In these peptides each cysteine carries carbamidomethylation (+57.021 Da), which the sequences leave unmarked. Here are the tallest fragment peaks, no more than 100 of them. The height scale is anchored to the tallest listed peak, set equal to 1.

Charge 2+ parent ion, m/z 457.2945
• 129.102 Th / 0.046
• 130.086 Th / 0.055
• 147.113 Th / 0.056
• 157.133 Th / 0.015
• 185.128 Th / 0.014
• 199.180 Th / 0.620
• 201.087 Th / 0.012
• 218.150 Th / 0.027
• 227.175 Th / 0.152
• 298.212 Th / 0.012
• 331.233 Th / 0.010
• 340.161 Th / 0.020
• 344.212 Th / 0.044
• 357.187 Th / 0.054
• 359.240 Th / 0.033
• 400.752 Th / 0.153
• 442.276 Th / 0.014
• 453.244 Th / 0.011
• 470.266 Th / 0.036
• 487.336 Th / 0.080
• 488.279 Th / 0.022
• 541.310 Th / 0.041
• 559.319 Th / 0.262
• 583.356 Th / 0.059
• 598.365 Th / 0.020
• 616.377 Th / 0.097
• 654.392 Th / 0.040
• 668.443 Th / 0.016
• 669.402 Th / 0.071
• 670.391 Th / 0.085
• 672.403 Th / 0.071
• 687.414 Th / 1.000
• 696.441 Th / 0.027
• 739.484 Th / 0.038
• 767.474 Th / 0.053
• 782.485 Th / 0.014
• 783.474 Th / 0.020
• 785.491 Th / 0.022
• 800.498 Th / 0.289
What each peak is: 129.102 y1-H2O, 130.086 y1-NH3, 147.113 y1, 157.133 int LA-CO, 185.128 int LA, 199.180 a2, 201.087 int AE, 218.150 y2, 227.175 b2, 298.212 b3, 331.233 y3, 344.212 y6^2, 357.187 int AER, 400.752 y7^2, 487.336 y4, 583.356 b5, 598.365 y5-H2O, 616.377 y5, 668.443 a6, 669.402 y6-H2O, 670.391 y6-NH3, 687.414 y6, 696.441 b6, 739.484 a7, 767.474 b7, 782.485 y7-H2O, 783.474 y7-NH3, 800.498 y7
Interpretation: ILAERIAK (99%)
Molecular formula: C41H76N12O11 | Mass error: -1.3 ppm | Matched intensity: 85% | Bonds covered: 7 of 7 | From protein: Inositol monophosphatase 1 (IMPA1, P29218) | Residues: 257-264 | Protein's organism: Homo sapiens | Measured neutral mass: 912.574 Da

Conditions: Species of origin: Homo sapiens. Digestion: trypsin. Peptides were fragmented with HCD.